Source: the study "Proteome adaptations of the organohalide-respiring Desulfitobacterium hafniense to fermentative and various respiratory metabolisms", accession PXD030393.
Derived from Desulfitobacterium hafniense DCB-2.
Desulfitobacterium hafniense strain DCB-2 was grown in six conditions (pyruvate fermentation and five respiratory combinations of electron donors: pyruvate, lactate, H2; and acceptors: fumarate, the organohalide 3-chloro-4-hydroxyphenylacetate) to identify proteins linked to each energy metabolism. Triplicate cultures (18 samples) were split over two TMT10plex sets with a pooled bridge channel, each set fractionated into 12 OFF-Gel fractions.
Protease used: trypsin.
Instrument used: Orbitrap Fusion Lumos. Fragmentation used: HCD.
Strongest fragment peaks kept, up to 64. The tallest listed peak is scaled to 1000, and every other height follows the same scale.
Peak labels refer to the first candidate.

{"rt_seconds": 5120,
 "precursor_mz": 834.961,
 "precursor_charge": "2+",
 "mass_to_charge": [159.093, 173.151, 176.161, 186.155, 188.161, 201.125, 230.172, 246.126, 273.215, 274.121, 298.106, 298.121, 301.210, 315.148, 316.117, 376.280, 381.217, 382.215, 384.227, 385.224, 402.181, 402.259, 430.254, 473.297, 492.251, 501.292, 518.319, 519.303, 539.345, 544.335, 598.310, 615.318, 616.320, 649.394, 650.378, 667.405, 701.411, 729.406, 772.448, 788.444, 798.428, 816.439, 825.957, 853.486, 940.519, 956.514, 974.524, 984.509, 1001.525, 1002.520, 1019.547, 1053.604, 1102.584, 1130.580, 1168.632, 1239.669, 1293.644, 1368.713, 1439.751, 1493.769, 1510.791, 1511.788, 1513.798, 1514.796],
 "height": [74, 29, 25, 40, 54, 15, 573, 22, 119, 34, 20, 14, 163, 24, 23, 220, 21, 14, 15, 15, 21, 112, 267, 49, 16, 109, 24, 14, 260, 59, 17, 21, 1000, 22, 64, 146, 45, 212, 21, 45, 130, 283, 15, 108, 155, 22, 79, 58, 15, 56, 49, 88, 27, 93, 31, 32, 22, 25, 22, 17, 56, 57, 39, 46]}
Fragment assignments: 376.280 = y1; 539.345 = y2; 667.405 = y3; 853.486 = y4; 940.519 = y5; 1053.604 = y6; 1168.632 = y7; 1239.669 = y8; 1368.713 = y9; 301.210 = b1; 430.254 = b2; 501.292 = b3; 616.320 = b4; 729.406 = b5; 816.439 = b6; 1002.520 = b7; 1130.580 = b8; 1293.644 = b9; 649.394 = y3-H2O; 650.378 = y3-NH3; 598.310 = b4-H2O; 798.428 = b6-H2O; 984.509 = b7-H2O; 273.215 = a1; 402.259 = a2; 473.297 = a3; 701.411 = a5; 788.444 = a6; 974.524 = a7; 1102.584 = a8; 825.957 = p-H2O++; 201.125 = int. IS; 246.126 = int. SW-CO; 274.121 = int. SW; 298.106 = int. EAD-H2O; 315.148 = int. WQ; 316.117 = int. EAD; 402.181 = int. SWQ; 159.093 = imm. W; 230.172 = whole tag
Putative peptide: (+229.16)-AEADISWQYK(+229.16)
Certainty: 99%
PTMs: a TMT 6/10/11-plex tag on the N-terminus and a TMT 6/10/11-plex tag on K10
Cleavages seen: 9 of 9
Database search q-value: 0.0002
Protein: Rhodanese domain protein (Dhaf_3866, B8FS94)
Organism: Desulfitobacterium hafniense
Observed mass: 1667.907 Da